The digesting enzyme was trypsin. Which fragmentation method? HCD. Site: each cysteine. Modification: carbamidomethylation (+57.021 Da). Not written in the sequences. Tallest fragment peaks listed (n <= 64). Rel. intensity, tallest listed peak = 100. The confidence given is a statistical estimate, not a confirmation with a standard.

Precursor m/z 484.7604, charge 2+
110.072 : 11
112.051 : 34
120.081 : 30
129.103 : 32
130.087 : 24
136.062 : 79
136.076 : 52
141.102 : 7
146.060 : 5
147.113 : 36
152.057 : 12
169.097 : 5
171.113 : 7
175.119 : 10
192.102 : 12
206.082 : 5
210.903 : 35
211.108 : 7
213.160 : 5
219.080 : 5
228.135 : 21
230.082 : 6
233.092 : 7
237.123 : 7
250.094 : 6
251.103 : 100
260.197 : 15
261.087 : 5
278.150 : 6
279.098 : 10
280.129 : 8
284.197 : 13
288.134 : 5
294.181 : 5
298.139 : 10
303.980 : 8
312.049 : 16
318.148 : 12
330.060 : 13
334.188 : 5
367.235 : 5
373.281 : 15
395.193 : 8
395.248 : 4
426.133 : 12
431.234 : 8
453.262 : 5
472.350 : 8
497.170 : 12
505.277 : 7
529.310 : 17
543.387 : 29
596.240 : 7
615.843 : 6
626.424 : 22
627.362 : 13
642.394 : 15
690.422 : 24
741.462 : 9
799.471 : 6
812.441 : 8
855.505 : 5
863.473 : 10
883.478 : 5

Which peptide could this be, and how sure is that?
DYM[Oxidation]AVLIK
Chance of being right: 0.99
Not ruled out: -

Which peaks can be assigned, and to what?
129.10 = y1-H2O; 130.09 = y1-NH3; 136.08 = imm. Y; 147.11 = y1; 251.10 = a2; 260.20 = y2; 261.09 = b2-H2O; 279.10 = b2; 284.20 = internal AVL; 318.15 = internal M[Oxidation]AV; 373.28 = y3; 426.13 = b3; 431.23 = internal M[Oxidation]AVL; 472.35 = y4; 497.17 = b4; 543.39 = y5; 596.24 = b5; 626.42 = y6-CH4SO; 690.42 = y6

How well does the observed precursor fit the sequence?
Compared with the calculated m/z (484.7597), the error amounts to +1.4 ppm.

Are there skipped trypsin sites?
Zero missed sites.